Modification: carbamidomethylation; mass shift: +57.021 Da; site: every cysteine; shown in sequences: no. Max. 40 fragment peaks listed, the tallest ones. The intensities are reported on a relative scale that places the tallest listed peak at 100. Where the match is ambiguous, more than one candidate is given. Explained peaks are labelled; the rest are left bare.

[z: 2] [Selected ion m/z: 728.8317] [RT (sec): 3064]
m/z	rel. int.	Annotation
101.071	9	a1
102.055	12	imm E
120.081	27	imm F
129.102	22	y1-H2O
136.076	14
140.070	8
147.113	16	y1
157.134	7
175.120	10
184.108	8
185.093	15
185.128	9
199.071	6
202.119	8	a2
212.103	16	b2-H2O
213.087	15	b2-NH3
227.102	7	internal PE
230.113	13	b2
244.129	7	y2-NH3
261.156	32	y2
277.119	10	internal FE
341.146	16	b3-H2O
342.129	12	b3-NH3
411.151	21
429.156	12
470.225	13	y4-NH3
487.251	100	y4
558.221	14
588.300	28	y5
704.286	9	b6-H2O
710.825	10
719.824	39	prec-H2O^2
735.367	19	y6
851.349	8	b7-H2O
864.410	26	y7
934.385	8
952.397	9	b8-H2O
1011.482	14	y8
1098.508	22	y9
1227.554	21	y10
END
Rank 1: QTESFEFTPENK
Conf.: 99%
PTMs: none; Monoisotopic mass: 1455.6518 Da; Matched intensity: 79%; Bond coverage: 9 of 11; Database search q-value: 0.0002

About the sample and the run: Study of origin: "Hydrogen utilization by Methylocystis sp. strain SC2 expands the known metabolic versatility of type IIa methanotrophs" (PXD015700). Sample: Methylocystis hydrogenophila. Cell pellets lysed by sonication in 2% sodium deoxycholate with TCEP at 95 °C, alkylated with iodoacetamide, digested with LysC and trypsin, SDC removed with TFA, C18 desalted; label-free LC-MS/MS on Q Exactive. Sample details: strain: SC2; material: cells. Proteins were proteolysed with trypsin. For these measurements the instrument was Q Exactive.